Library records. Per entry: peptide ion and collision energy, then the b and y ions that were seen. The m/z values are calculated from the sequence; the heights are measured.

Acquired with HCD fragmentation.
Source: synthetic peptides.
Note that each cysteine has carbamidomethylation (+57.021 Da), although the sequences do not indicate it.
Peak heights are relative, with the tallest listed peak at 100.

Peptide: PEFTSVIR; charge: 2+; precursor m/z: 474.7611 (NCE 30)
175.12 8 y1
227.10 47 b2
288.20 2 y2
374.17 7 b3
387.27 3 y3
474.30 16 y4
562.25 1 b5
575.35 31 y5
661.32 1 b6
722.42 100 y6
851.46 61 y7

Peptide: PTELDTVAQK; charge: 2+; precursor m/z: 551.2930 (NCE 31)
147.11 44 y1
199.11 100 b2
275.17 23 y2
328.15 43 b3
346.21 40 y3
441.23 18 b4
445.28 9 y4
546.32 24 y5
556.26 32 b5
657.31 13 b6
661.35 39 y6
756.38 9 b7
774.44 28 y7
903.48 56 y8
1004.53 20 y9

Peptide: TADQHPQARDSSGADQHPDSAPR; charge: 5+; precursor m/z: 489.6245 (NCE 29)
173.09 18 b2
175.12 5 y1
272.17 2 y2
288.12 3 b3
321.66 44 y6++
343.21 4 y3
390.19 4 y7++
430.24 28 y4
454.22 18 y8++
511.74 3 y9++
545.27 14 y5
547.25 3 y10++
556.26 5 y16+++
598.94 3 y17+++
604.28 13 b11++
619.28 4 y12++
631.29 100 y18+++
642.32 98 y6
662.80 3 y13++
676.98 17 y19+++
711.82 4 b14++
720.31 4 y14++
769.33 5 b15++
779.38 5 y7
833.36 4 b16++
946.44 2 y18++

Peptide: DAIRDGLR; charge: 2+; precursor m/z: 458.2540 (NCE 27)
175.12 16 y1
187.07 5 b2
288.20 1 y2
300.16 2 b3
308.68 1 y5++
314.66 1 b6++
345.22 31 y3
365.22 3 y6++
400.74 100 y7++
456.26 5 b4
460.25 7 y4
571.28 24 b5
616.35 1 y5
628.30 2 b6
741.39 11 b7

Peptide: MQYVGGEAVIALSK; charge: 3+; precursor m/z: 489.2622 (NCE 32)
147.11 22 y1
234.14 28 y2
260.11 43 b2
266.18 11 y5++
347.23 19 y3
418.27 83 y4
423.17 40 b3
522.24 17 b4
531.35 100 y5
579.26 10 b5
603.84 12 y12++
630.42 30 y6
636.28 12 b6
667.87 18 y13++
701.46 24 y7
765.32 33 b7
836.36 41 b8
935.43 8 b9
944.54 8 y10

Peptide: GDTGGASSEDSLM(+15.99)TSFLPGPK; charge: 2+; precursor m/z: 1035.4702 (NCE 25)
244.17 5 y2
301.19 6 y3
388.15 3 b5
398.24 100 y4
459.18 24 b6
511.32 18 y5
546.22 14 b7
633.25 6 b8
658.39 6 y6
745.42 15 y7
762.29 8 b9
841.90 5 y16++
846.47 23 y8
870.41 10 y17++
877.32 12 b10
898.92 15 y18++
949.45 15 y19++
964.35 5 b11
993.51 28 y9
1077.43 7 b12
1106.59 16 y10
1193.62 22 y11
1224.47 3 b13
1308.65 34 y12
1325.52 2 b14
1437.69 22 y13
1524.73 31 y14
1559.62 3 b16
1611.76 36 y15
1672.70 18 b17
1682.79 2 y16

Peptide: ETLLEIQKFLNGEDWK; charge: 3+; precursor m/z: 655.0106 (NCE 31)
147.11 13 y1
231.10 18 b2
333.19 78 y2
344.18 14 b3
448.22 12 y3
457.27 2 b4
568.79 14 y9++
577.26 2 y4
586.31 2 b5
632.82 18 y10++
634.28 25 y5
689.36 44 y11++
748.33 51 y6
753.88 100 y12++
810.43 61 y13++
861.41 32 y7
866.97 33 y14++
917.49 5 y15++
1008.48 46 y8
1136.57 25 y9
1264.63 6 y10

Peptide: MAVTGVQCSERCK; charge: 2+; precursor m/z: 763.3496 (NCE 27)
147.11 8 y1
203.08 60 b2
302.15 32 b3
307.14 13 y2
403.20 15 b4
460.22 24 b5
463.24 18 y3
484.21 7 y7++
559.29 13 b6
562.25 17 y9++
592.29 9 y4
612.78 100 y10++
662.31 77 y11++
679.32 15 y5
697.83 38 y12++
839.35 34 y6
967.41 61 y7
1066.48 19 y8
1123.50 71 y9
1219.56 8 b11
1224.55 60 y10
1323.61 12 y11

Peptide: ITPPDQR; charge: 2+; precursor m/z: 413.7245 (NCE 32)
175.12 3 y1
215.14 15 b2
258.13 16 y4++
303.18 58 y2
306.66 100 y5++
357.18 1 y6++
418.20 8 y3
515.26 61 y4
612.31 73 y5
713.36 4 y6

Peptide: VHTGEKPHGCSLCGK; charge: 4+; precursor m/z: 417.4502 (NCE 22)
147.11 8 y1
204.13 12 y2
237.13 18 b2
364.16 67 y3
397.52 12 b11+++
477.25 12 y4
477.56 27 y13+++
508.23 15 y9++
523.24 100 y14+++
524.25 19 b5
564.28 16 y5
595.77 40 b11++

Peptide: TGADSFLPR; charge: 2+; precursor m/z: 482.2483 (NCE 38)
159.08 25 b2
175.12 5 y1
403.21 3 y7++
692.33 100 b7
805.42 30 y7

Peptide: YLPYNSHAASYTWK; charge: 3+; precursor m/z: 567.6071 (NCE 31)
147.11 14 y1
277.15 20 b2
333.19 18 y2
434.24 7 y3
482.24 8 y8++
525.75 5 y9++
582.78 16 y10++
597.30 5 y4
664.31 30 y11++
684.34 11 y5
712.83 100 y12++
738.35 1 b6
755.37 18 y6
769.38 2 y13++
826.41 22 y7
946.44 1 b8
963.47 13 y8
1050.50 9 y9
1164.54 11 y10
1327.61 3 y11

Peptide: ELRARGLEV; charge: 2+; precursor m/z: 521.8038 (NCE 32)
118.09 17 y1
243.13 9 b2
247.13 8 y2
313.69 8 b5++
342.20 7 b6++
360.21 2 y3
398.74 10 b7++
399.24 11 b3
400.74 3 y7++
457.28 100 y8++
463.26 49 b8++
573.34 2 y5
626.37 3 b5
644.37 14 y6